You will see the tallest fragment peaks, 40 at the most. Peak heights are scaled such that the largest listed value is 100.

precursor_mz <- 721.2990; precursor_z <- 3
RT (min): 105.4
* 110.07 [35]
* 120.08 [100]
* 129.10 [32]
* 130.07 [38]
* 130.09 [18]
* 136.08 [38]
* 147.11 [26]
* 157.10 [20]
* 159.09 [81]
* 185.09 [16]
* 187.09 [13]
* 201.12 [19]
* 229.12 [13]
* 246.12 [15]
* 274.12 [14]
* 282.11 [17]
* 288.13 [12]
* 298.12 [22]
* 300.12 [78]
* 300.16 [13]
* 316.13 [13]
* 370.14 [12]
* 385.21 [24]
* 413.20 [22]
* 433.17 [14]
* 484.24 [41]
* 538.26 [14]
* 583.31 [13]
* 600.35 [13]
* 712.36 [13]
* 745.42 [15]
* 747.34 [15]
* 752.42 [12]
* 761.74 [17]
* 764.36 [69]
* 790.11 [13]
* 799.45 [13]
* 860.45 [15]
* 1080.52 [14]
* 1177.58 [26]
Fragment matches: 147.11 y1 +K | 745.42 y6 | 860.45 y7 +D | 1080.52 y9 +GY | 1177.58 y10 +P | 274.12 b2 +SW | 129.10 y1-H2O | 130.09 y1-NH3 | 187.09 y3-H2O++ | 246.12 a2 | 433.17 internal-PGYD | 120.08 F immonium | 136.08 Y immonium | 159.09 W immonium
Candidate: SWEC(cam)DC(cam)FPGYDLQLDEK
Confidence: fairly high
Mass error: -0.8 ppm
Explained intensity: 42%
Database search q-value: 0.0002
Observed mass: 2160.875 Da
Specificity: one end was not made by the enzyme

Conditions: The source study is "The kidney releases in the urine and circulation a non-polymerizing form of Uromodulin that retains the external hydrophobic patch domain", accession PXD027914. This sample is of Homo sapiens origin. Recorded for this sample: material: urine; method: Orbitrap Exploris 480, FAIMS 3 compensation voltages, 180 min gradient. Protein digestion was performed with trypsin. The experiment used HCD for fragmentation.